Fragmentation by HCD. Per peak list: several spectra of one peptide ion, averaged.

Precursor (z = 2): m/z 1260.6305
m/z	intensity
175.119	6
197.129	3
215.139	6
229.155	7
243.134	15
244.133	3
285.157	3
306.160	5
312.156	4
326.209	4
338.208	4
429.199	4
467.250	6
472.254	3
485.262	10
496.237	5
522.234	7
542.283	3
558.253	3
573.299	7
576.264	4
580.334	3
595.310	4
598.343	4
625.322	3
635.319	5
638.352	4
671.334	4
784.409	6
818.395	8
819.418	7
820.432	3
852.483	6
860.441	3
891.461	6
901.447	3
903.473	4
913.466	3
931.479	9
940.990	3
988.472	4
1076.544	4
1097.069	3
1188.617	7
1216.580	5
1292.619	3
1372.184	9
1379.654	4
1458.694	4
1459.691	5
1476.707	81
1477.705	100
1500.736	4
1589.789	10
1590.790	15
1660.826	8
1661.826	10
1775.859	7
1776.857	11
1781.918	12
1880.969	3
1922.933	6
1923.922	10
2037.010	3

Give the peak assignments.
y1 175.12, y2 306.16, y4 522.23, y5 635.32, y9 1076.54, y11 1292.62, y12 1379.65, y13 1476.71, y14 1589.79, y15 1660.83, y16 1775.86, y17 1922.93, b2 243.13, b4 485.26, b5 598.34, b7 860.44, b8 931.48, y13-H2O 1458.69, b3-H2O 338.21, b4-H2O 467.25, b5-H2O 580.33, b8-H2O 913.47, a2 215.14, a8 903.47, b2 M+1 244.13, y13-H2O M+1 1459.69, y13 M+1 1477.71, y14 M+1 1590.79, y15 M+1 1661.83, y16 M+1 1776.86, y17 M+1 1923.92

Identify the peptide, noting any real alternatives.
1) ELIELFDALPSSEQEALLSEMR (confidence 99%)